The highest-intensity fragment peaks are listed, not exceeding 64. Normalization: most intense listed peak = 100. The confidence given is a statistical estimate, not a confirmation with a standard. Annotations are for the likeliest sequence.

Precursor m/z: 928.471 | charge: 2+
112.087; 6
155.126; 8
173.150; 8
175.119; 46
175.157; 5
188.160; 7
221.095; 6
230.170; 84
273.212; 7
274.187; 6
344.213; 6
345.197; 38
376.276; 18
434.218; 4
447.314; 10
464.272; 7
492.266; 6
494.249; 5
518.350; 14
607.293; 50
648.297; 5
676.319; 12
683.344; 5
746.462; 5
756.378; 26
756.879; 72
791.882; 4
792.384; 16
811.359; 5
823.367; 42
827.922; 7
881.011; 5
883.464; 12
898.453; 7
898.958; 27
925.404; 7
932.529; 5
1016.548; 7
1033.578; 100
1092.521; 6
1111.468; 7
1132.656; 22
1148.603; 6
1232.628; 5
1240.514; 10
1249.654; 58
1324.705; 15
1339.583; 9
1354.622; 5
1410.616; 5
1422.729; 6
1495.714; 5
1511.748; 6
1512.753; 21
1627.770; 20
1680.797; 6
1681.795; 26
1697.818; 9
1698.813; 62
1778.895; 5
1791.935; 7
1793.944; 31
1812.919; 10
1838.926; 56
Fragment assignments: 175.119 [y1 +R], 274.187 [y2 +V], 434.218 [y3 +C[Carbamidomethyl]], 676.319 [y6 +GGQ], 1033.578 [y7 +K[TMT6plex]], 1148.603 [y8 +D], 1249.654 [y9 +T], 1511.748 [y11 +FD], 756.378 [y11²⁺], 345.197 [b1 +[TMT6plex]-D], 492.266 [b2 +F], 607.293 [b3 +D], 823.367 [b5 +TD], 1422.729 [b9], 791.882 [b10²⁺ +C[Carbamidomethyl]], 1016.548 [y7-NH3], 1232.628 [y9-NH3], 464.272 [a2], 112.087 [imm. R-NH3], 230.170 [intact tag]
Peptide matches:
1) [TMT6plex]-DFDTDK[TMT6plex]GGQC[Carbamidomethyl]VR - confident
Monoisotopic mass: 1854.9300 Da; Intensity explained: 46%; Cleavages seen: 9 of 11; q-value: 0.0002; Observed mass: 1854.927 Da; Residues the ladder does not order: G7-Q9

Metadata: The biological source of the sample is Staphylococcus aureus. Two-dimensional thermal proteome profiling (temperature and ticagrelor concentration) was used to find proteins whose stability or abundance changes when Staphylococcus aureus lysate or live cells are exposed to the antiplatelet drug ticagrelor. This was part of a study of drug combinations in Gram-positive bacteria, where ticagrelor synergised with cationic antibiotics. Digest: trypsin. Instrument used: Q Exactive.